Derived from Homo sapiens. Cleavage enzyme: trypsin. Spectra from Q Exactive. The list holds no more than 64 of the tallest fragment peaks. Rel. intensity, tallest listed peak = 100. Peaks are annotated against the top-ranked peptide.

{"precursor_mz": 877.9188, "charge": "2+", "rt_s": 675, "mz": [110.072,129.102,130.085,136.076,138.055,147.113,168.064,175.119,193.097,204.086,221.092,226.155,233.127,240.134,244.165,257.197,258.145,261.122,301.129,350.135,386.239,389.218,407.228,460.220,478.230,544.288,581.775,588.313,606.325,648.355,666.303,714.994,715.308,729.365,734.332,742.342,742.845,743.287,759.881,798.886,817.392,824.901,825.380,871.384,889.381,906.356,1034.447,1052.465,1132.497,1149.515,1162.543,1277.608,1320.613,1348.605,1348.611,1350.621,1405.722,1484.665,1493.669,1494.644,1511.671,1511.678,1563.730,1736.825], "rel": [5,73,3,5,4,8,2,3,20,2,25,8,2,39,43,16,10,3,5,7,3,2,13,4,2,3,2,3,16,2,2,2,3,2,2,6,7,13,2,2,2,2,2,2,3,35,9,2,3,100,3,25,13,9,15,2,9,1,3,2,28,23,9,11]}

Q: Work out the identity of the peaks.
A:
110.072: imm. H
129.102: y1-H2O
130.085: y1-NH3
136.076: imm. Y
147.113: y1
193.097: a2
221.092: b2
226.155: y2-H2O
233.127: int. PY-CO
240.134: int. EK-H2O
244.165: y2
257.197: int. KK
258.145: int. EK
261.122: int. PY
301.129: int. HY
350.135: b3
386.239: int. EKK
389.218: y3-H2O
407.228: y3
460.220: b4-H2O
478.230: b4
544.288: y4
588.313: b5-H2O
606.325: b5
729.365: y6
1052.465: y8
1132.497: y9-NH3
1149.515: y9
1277.608: y10
1320.613: a11
1348.611: b11
1493.669: b12-H2O
1494.644: b12-NH3
1511.671: b12

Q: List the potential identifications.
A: GYEKKPYC[Carbamidomethyl]NAHYPK (confident, 99%)

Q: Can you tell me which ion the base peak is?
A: The identity of the m/z 1149.515 peak is y9: the last 9 residues (PYCNAHYPK), charge 1+.

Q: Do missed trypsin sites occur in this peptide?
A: n = 1; after K4.

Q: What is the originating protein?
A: LIM and SH3 domain protein 1 (LASP1, Q14847), residues 46 to 59 (not unique: other genes encoding it, 1).

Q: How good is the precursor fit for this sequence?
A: Compared with the calculated m/z (877.9196), the error amounts to -0.9 ppm.